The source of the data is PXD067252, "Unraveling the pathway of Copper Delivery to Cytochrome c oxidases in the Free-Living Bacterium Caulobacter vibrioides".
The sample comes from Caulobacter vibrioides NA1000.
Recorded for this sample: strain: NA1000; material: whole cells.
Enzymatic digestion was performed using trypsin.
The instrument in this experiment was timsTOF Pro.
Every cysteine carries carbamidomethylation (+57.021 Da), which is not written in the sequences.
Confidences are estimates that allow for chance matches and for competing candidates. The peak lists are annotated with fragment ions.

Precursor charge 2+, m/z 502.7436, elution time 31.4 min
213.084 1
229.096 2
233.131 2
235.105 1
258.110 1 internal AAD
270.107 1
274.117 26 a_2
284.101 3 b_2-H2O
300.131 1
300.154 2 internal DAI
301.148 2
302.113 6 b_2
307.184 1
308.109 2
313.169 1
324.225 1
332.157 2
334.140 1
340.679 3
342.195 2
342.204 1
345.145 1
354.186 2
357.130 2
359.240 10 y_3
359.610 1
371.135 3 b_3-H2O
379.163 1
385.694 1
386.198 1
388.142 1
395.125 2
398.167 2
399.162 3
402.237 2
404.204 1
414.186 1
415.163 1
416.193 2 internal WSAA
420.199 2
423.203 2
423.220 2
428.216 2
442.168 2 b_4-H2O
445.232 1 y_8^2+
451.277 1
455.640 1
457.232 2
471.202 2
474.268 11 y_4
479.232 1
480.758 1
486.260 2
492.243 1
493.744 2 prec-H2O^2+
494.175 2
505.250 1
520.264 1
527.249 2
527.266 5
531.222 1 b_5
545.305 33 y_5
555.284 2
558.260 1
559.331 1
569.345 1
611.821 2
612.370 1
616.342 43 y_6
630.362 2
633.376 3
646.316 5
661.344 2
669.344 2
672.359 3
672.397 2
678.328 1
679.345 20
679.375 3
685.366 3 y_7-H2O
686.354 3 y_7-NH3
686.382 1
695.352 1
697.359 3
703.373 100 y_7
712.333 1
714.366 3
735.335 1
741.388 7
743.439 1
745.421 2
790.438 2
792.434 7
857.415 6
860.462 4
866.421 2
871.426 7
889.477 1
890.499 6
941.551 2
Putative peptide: DWSAADAIR
Confidence in the match: 99%
Formula: C43H65N13O15; Theoretical neutral mass: 1003.4723 Da; Error: +0.3 ppm; Bonds covered: 6 of 8; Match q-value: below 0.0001; Source protein: Cysteine--tRNA ligase (cysS, B8GZS3); Species: Caulobacter vibrioides; Order taken from the database: A7-R9